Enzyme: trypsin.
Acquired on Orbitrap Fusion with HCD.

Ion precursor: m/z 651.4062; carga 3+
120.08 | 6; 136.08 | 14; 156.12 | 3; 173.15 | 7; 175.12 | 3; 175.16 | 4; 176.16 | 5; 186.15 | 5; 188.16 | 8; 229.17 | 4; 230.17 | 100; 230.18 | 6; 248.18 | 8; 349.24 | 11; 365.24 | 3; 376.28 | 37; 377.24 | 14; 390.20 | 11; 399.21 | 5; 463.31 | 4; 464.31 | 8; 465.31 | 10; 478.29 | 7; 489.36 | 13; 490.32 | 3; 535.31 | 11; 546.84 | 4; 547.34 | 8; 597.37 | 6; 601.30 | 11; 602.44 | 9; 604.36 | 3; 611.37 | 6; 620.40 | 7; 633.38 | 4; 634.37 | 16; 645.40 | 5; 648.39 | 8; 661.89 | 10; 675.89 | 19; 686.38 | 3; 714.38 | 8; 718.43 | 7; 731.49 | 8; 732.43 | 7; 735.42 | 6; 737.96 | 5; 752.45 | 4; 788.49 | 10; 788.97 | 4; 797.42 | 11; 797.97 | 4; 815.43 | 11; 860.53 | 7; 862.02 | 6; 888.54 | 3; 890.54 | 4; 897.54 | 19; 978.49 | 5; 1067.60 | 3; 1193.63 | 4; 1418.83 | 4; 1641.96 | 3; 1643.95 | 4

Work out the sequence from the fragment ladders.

The neutral mass of the precursor (m/z 651.4062, 3+) is 1951.197 Da.

y ladder (C-terminus first), start = water + proton (19.018):
y1 376.28: +357.26 = K(+229.16)
y2 489.36: +113.08 = L/I
y3 602.44: +113.08 = L/I
y4 731.49: +129.05 = E
y5 860.53: +129.04 = E
Delta mass, final y ion to intact peptide (MH+): 1091.67 = an unresolved gap

b ions, from the N-terminus, starting at a proton (1.007):
b1 377.24: +376.23 = F with the terminal +229.16
b2 478.29: +101.05 = T
b3 535.31: +57.02 = G
b4 648.39: +113.08 = L/I
b5 735.42: +87.03 = S

Joining the ladders at b 735.42 and y 860.53: 357.26 = K(+229.16)

The spectrum matches (tmt)-FTGLSK(tmt)EELLK(tmt), whose calculated mass is 1951.196 Da. Telling L from I takes more than these masses.

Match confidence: secure
Fragment assignments: 230.17 cleaved tag, 376.28 y1+, 675.89 b8++, 377.24 b1+, 489.36 y2+, 535.31 b3+, 349.24 a1+, 788.49 y10++, 602.44 y3+, 648.39 b4+, 731.49 y4+, 732.43 b9++, 620.40 a4+, 478.29 b2+, 860.53 y5+, 120.08 imm(F), 611.37 b7++, 735.42 b5+, 737.96 y9++, 645.40 precursor-H2O+++, 788.97 b10++, 546.84 b6++
Probably mixed in: (tmt)-C(cam)PNLTYLNLSGNK(tmt) (3+), giving 490.32 y2+, 547.34 y3+, 601.30 b3+, 634.37 y4+, 714.38 b4+, 815.43 b5+, 978.49 b6+